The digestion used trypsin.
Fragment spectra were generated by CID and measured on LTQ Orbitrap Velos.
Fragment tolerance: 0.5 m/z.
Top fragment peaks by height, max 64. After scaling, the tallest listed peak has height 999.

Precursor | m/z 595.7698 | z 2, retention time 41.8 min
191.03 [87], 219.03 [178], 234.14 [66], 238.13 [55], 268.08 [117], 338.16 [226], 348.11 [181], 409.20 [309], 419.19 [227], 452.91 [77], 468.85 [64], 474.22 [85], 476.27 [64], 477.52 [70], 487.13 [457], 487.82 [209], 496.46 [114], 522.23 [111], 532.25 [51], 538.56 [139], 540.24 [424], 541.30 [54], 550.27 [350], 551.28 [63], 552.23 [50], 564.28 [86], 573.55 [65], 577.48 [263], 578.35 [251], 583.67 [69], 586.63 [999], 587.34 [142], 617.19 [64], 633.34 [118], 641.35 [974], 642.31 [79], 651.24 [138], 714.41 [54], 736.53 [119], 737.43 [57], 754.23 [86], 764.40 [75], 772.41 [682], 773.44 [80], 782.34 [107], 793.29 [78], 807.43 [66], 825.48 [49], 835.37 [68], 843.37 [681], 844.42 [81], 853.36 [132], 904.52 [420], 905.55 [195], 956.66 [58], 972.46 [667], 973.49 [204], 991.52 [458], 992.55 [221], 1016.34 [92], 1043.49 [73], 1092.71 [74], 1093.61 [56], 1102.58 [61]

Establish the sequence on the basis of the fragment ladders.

The 2+ precursor at m/z 595.7698 corresponds to a neutral mass of 1189.525 Da.

y-ion ladder, read starting at the C-terminus, from H2O plus a proton (19.018):
y2 338.16: +319.14 = a mass that would fit R + Y
y3 409.20: +71.04 = A
y4 540.24: +131.04 = M
y5 641.35: +101.11 = T
y6 772.41: +131.06 = M
y7 843.37: +70.96 = A
y8 972.46: +129.09 = E
y9 1043.49: +71.03 = A
How far from the last y ion to MH+? 147.04 = F

For the b series, read from the N-terminus and start from a proton (1.007):
b2 219.03: +218.02 = a mass that would fit A + F, or A + M(+15.99), or C + D, or M + S
b3 348.11: +129.08 = E
b4 419.19: +71.08 = A
b5 550.27: +131.08 = M
b6 651.24: +100.97 = T
b7 782.34: +131.10 = M
b8 853.36: +71.02 = A
b9 1016.34: +162.98 = Y
Subtract the last b ion from the whole peptide (MH+, less water): 156.18 = R

Peptide matched to the spectrum: FAEAMTMAYR, computed mass 1189.526 Da.

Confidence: 0.99
Matched peaks: a2 at 191.03, b2 at 219.03, y2 at 338.16, b3 at 348.11, y3 at 409.20, b4 at 419.19, y8^2 at 487.13, b5-18 at 532.25, y4 at 540.24, y4 13C at 541.30, b5 at 550.27, b5 13C at 551.28, p-18^2 at 586.63, b6-18 at 633.34, y5 at 641.35, y5 13C at 642.31, b6 at 651.24, y6-18 or a7 at 754.23, b7-18 at 764.40, y6 at 772.41, y6 13C at 773.44, b7 at 782.34, b8-18 at 835.37, y7 at 843.37, y7 13C at 844.42, b8 at 853.36, y8 at 972.46, y8 13C at 973.49, b9 at 1016.34, y9 at 1043.49